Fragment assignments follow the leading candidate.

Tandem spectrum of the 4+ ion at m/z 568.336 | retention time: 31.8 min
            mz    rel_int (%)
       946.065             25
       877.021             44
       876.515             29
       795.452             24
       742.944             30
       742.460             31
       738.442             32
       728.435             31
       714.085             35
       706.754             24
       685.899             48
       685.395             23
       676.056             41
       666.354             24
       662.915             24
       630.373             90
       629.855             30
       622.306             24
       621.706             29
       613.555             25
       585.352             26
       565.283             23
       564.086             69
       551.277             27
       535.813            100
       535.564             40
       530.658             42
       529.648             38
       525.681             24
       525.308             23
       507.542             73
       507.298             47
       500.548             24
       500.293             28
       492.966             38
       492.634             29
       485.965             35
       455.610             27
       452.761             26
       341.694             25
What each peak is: b12 3+ = 492.634, b12 3+ isotope = 492.966, int(IYHH) = 551.277, prec-NH3 4+ = 564.086, b15 3+ = 630.373, b16 3+ = 676.056, b12 2+ = 738.442, y6 = 795.452, b14 2+ = 876.515, b14 2+ isotope = 877.021
Top candidate: [Acetyl]-AEARKRRELLPLIYHHLL
Est. probability: 60%
Lower-ranked matches: -
Precursor neutral mass: 2269.315 Da

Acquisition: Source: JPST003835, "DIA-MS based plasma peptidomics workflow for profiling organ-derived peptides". Biological source: Mus musculus. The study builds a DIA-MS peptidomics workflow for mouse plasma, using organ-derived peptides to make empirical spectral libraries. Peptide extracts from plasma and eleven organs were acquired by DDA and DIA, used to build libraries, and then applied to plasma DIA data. Experimental condition: material: liver; extract: endogenous peptide extract. There was no protease digestion in this experiment. Note that the instrument was timsTOF HT.